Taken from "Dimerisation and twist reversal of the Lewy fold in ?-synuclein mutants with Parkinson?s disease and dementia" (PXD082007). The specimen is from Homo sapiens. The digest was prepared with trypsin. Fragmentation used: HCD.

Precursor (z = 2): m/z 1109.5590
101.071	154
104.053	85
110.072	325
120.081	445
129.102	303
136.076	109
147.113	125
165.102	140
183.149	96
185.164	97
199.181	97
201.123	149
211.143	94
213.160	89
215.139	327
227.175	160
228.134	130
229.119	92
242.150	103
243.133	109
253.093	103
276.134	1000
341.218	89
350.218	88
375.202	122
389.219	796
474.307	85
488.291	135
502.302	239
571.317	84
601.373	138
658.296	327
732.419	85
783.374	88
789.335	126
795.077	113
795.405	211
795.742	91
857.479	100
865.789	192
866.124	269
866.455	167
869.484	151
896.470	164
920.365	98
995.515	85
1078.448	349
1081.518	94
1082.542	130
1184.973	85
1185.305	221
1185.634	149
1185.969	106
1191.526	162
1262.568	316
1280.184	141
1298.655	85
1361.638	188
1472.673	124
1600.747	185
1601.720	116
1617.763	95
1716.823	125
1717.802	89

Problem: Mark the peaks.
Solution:
- 658.296: y5
- 789.335: y6 +M
- 1078.448: y9 +GTM
- 1191.526: y10 +L
- 1262.568: y11 +A
- 1361.638: y12 +V
- 1617.763: y14 +QQ
- 1716.823: y15 +V
- 276.134: b2 +FQ
- 389.219: b3 +L
- 502.302: b4 +L
- 601.373: b5 +V
- 857.479: b7 +QQ
- 215.139: y2-H2O
- 1472.673: y13-NH3
- 474.307: a4
- 185.164: int LV-CO
- 199.181: int LL-CO
- 213.160: int LV
- 227.175: int LL
- 228.134: int VQ
- 242.150: int QL
- 341.218: int LVQ
- 101.071: immonium Q
- 104.053: immonium M
- 110.072: immonium H
- 120.081: immonium F

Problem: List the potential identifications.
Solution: FQLLVQQVALGTMMHC(cam)QTL 98%

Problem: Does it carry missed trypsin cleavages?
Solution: Missed sites: 0.

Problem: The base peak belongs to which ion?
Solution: The identity of the m/z 276.134 peak is b2: the first 2 residues (FQ), charge 1+.